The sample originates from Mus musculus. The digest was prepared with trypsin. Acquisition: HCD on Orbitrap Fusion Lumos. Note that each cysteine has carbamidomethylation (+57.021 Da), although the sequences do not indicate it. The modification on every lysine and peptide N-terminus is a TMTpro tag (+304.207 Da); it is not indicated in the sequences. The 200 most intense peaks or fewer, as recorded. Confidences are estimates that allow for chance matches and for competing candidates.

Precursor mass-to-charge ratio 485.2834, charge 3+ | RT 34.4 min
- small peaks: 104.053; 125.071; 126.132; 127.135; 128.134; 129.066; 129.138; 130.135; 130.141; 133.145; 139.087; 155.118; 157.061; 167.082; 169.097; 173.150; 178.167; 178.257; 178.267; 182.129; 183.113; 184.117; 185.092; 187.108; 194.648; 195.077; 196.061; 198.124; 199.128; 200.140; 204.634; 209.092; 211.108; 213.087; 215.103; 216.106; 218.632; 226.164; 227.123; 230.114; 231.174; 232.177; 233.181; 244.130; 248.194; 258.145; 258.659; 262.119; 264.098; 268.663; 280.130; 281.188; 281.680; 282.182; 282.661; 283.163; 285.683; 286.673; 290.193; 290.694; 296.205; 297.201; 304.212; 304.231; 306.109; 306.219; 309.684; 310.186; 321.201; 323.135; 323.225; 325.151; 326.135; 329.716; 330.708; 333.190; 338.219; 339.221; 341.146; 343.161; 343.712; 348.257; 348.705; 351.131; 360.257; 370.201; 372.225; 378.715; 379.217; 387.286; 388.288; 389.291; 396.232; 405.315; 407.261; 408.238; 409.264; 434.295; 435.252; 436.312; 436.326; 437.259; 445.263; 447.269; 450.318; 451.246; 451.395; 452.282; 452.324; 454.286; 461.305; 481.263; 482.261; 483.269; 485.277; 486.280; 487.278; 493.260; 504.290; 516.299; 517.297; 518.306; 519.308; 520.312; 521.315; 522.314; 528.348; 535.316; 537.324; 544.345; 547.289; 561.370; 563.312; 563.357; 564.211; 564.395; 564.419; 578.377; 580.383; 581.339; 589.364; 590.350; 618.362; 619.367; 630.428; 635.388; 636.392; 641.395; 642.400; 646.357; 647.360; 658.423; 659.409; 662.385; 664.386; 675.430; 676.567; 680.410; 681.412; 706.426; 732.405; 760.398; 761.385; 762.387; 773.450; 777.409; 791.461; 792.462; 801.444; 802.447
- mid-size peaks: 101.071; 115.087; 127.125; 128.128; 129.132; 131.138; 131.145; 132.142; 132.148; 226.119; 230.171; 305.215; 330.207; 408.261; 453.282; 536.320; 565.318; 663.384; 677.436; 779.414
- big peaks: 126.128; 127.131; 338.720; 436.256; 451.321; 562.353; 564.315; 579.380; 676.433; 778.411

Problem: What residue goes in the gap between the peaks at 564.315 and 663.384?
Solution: For a gap of 99.069, the match is valine (V), with residue mass 99.068.

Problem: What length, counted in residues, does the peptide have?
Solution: Residue count: 7.

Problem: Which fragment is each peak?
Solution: 451.321 is y1 +K, 226.164 is y1^2, 579.380 is y2 +Q, 290.193 is y2^2, 676.433 is y3 +P, 338.720 is y3^2, 791.461 is y4 +D, 396.232 is y4^2, 436.256 is b1 +M, 564.315 is b2 +Q, 663.384 is b3 +V, 778.411 is b4 +D, 434.295 is y1-NH3, 561.370 is y2-H2O, 562.353 is y2-NH3, 281.680 is y2-NH3^2, 658.423 is y3-H2O, 659.409 is y3-NH3, 330.207 is y3-NH3^2, 773.450 is y4-H2O, 547.289 is b2-NH3, 646.357 is b3-NH3, 760.398 is b4-H2O, 761.385 is b4-NH3, 408.261 is a1, 536.320 is a2, 635.388 is a3, 185.092 is int DP-CO, 187.108 is int VD-CO, 198.124 is int PQ-CO, 213.087 is int DP, 215.103 is int VD, 226.119 is int PQ, 341.146 is int DPQ, 343.161 is int QVD, 101.071 is immonium Q, 104.053 is immonium M, 305.215 is tag ion, 126.128 is tag reporter, 126.132 is tag reporter, 127.125 is tag reporter, 127.131 is tag reporter, 127.135 is tag reporter, 128.128 is tag reporter, 128.134 is tag reporter, 129.132 is tag reporter, 129.138 is tag reporter, 130.135 is tag reporter, 130.141 is tag reporter, 131.138 is tag reporter, 131.145 is tag reporter, 132.142 is tag reporter, 132.148 is tag reporter, 133.145 is tag reporter, 199.128 is int PQ-CO isotope, 216.106 is int VD isotope, 227.123 is int PQ isotope, 282.182 is y2-NH3^2 isotope, 290.694 is y2^2 isotope, 306.219 is tag ion isotope, 330.708 is y3-NH3^2 isotope, 339.221 is y3^2 isotope, 409.264 is a1 isotope, 437.259 is b1 isotope, 452.324 is y1 isotope, 537.324 is a2 isotope, 563.357 is y2-NH3 isotope, 565.318 is b2 isotope, 580.383 is y2 isotope, 636.392 is a3 isotope, 647.360 is b3-NH3 isotope, 664.386 is b3 isotope, 677.436 is y3 isotope, 762.387 is b4-NH3 isotope, 779.414 is b4 isotope, 792.462 is y4 isotope

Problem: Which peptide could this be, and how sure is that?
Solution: MQVDPQK (prob. 99%)